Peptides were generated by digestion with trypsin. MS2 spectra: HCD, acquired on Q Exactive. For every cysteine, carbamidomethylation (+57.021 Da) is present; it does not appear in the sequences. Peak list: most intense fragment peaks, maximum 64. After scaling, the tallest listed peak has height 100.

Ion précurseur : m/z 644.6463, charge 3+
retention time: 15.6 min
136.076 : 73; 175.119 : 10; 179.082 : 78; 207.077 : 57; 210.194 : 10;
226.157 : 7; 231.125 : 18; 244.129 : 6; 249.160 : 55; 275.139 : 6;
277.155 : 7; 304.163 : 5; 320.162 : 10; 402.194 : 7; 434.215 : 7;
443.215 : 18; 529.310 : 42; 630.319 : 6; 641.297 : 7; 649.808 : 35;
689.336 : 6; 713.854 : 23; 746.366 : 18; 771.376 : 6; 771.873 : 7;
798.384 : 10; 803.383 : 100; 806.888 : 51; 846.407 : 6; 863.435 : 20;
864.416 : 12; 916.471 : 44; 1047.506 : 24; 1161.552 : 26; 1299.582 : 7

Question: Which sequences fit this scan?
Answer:
1. [Carbamyl]-YIADKHNMLGGCPKER, 0.90

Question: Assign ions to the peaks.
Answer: 136.076 = imm. Y, 175.119 = y1, 179.082 = a1, 207.077 = b1, 226.157 = PK internal, 244.129 = DK internal, 304.163 = y2, 320.162 = b2, 402.194 = y7++, 434.215 = b7-H2O++, 443.215 = b7++, 529.310 = y4, 641.297 = y11-NH3++, 649.808 = y11++, 689.336 = y5, 713.854 = y12++, 746.366 = y6, 771.376 = b6, 798.384 = y14-NH3++, 803.383 = y7, 806.888 = y14++, 863.435 = y15++, 916.471 = y8, 1047.506 = y9, 1161.552 = y10

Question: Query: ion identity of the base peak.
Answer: The ion at m/z 803.383 is y7, corresponding to the last 7 residues (GGCPKER), charge 1+.

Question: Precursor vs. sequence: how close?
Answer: From the calculated m/z, 644.6453, an error of +1.5 ppm follows.

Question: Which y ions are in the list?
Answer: y1, y2, y4, y5, y6, y7, y8, y9, y10, y11, y12, y14 and y15.

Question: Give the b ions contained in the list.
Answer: b1, b2, b6 and b7.